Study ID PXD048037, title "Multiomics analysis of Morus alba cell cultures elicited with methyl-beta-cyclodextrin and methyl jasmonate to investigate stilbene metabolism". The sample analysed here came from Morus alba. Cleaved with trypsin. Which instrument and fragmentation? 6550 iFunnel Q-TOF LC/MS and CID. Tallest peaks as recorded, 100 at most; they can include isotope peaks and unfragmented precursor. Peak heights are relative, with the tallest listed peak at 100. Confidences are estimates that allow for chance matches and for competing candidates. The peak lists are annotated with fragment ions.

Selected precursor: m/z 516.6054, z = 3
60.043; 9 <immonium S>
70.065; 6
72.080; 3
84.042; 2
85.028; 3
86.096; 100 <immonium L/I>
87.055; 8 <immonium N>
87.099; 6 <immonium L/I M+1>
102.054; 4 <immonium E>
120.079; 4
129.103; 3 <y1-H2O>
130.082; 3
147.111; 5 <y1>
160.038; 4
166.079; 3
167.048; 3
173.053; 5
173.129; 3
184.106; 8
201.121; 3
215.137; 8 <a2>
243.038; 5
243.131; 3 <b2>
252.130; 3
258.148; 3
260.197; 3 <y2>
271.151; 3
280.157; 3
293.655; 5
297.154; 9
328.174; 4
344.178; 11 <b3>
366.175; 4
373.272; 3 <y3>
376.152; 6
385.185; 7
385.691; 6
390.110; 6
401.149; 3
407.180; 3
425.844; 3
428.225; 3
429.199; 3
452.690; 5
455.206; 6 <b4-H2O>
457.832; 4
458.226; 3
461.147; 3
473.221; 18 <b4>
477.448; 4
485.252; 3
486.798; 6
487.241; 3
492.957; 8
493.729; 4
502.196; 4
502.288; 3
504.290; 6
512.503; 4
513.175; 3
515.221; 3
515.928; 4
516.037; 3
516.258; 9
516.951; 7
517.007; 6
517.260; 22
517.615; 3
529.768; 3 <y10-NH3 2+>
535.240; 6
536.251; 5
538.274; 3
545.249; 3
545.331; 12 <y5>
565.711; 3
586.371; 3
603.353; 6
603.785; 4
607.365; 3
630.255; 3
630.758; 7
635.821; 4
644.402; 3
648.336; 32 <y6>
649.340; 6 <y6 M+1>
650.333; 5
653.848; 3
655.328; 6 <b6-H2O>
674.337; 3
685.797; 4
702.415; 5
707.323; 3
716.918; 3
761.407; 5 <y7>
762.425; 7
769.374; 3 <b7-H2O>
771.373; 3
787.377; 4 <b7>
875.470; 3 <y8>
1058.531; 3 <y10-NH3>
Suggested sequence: IETELSNICDGILK
Confidence: 99%
Elemental formula: C66H114N16O24S | Precursor mass error: +2.0 ppm | Cleavages seen: 10 of 13 | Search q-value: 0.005 | From protein: 14-3-3-like protein (L484_012741, W9R7X5) | Precursor neutral mass: 1546.794 Da | Residues the ladder does not order: I1-E2, L5-S6, D10-G11